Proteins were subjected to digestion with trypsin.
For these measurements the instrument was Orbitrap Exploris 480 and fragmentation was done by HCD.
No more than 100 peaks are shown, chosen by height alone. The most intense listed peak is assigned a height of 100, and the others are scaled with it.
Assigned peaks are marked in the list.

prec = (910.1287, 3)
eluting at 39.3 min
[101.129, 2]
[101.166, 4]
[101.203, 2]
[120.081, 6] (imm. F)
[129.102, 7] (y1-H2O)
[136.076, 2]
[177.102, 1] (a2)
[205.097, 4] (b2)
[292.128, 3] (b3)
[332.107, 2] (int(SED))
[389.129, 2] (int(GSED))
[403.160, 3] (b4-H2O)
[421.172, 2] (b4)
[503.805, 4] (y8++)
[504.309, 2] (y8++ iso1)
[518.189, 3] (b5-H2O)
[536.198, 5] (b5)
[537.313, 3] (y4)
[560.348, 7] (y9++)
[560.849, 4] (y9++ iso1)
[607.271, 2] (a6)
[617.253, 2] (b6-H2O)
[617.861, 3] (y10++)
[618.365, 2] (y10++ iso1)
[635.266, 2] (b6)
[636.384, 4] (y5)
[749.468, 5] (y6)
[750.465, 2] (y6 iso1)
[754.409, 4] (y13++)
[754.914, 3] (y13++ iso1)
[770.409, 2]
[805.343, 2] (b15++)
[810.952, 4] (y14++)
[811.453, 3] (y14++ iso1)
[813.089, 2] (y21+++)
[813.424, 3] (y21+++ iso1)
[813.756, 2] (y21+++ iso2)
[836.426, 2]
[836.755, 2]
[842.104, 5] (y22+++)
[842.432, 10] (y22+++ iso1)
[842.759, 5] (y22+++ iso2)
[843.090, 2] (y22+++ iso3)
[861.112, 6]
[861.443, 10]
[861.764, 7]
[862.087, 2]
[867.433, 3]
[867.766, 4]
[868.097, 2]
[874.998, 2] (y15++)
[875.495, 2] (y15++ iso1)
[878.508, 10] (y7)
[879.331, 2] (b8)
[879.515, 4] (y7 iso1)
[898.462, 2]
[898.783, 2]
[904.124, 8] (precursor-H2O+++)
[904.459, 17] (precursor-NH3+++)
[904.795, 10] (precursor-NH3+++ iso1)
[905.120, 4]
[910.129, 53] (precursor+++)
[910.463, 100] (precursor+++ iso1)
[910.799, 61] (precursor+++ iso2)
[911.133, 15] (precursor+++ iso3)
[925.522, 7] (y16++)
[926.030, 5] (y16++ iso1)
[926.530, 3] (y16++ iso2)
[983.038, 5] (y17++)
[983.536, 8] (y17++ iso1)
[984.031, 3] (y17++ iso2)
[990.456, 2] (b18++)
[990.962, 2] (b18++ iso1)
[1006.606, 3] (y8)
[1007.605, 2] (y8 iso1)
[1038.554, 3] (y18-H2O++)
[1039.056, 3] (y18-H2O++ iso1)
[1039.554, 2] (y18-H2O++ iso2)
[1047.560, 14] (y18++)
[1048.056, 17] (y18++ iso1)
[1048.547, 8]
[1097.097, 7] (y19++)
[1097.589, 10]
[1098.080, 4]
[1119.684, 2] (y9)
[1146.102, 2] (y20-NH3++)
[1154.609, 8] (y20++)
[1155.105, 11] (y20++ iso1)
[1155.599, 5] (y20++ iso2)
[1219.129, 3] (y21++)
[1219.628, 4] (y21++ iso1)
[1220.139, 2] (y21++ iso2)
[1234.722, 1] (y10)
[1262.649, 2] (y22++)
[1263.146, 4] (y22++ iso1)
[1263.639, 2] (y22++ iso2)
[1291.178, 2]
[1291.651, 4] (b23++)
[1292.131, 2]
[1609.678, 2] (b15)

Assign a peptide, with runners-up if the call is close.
{"FGSEDVEDTKLSADDLKELVSRFK": "confident, 99%"}